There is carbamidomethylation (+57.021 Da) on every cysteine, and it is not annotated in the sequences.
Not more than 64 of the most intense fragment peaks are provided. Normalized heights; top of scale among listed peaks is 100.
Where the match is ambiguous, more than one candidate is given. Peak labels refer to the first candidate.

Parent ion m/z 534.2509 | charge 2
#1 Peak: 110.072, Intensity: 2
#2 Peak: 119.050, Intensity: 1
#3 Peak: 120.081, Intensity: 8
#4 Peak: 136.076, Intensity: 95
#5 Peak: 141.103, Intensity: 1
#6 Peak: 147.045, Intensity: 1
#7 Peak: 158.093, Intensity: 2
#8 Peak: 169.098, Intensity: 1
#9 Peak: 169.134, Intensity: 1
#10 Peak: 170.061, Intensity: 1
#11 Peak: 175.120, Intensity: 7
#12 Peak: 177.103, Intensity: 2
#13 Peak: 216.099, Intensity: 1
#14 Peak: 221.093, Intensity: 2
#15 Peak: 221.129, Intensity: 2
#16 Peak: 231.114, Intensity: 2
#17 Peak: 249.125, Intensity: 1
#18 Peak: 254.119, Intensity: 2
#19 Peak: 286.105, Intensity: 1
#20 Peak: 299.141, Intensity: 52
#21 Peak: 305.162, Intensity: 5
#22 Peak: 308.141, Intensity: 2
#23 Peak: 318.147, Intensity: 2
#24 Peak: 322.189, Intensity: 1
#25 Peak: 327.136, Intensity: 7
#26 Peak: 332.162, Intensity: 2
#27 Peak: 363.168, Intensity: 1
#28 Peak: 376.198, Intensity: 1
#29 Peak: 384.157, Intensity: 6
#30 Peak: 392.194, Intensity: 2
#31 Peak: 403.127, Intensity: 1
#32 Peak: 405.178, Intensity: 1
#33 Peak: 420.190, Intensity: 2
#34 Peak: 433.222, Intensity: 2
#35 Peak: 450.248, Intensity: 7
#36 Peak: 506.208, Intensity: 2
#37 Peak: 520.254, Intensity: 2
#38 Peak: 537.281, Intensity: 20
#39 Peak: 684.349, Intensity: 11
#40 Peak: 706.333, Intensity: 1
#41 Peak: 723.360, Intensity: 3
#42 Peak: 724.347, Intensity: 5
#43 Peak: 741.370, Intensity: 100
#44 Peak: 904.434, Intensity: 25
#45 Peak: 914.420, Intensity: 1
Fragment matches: {"immonium F": 120.081, "immonium Y": 136.076, "y1-17": 158.093, "y1": 175.120, "SGA internal": 216.099, "YG internal": 221.093, "a2": 299.141, "y2-17": 305.162, "y2": 322.189, "b2": 327.136, "FSGA internal": 363.168, "y3-17": 376.198, "b3": 384.157, "y4-17": 433.222, "y4": 450.248, "y5-17": 520.254, "y5": 537.281, "y6": 684.349, "y7-18": 723.360, "y7-17": 724.347, "y7": 741.370, "y8": 904.434}
Likeliest peptide: YYGFSGAFR (99%)
Chemical formula: C52H66N12O13 | Theoretical neutral mass: 1066.4872 Da | Backbone bonds with an ion: 7 of 8 | Protein: Inhibitor of carbonic anhydrase isoform X1 (LOC113916746, A0A6J2C7W4) | Position in protein: 535-543 | Protein's organism: Zalophus californianus | Stretches of unproven order: G6-A7

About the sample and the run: The sample comes from Zalophus californianus. Re-analysis of undepleted plasma from California sea lions with or without chronic domoic acid toxicosis, to find candidate protein markers of the disease. 31 plasma samples (14 with toxicosis, 17 without) were analysed in randomized order by label-free shotgun proteomics, with a pooled sample as technical replicate. Conditions of this sample: material: plasma, undepleted. Digestion enzyme: trypsin. Instrument: Orbitrap Fusion Lumos.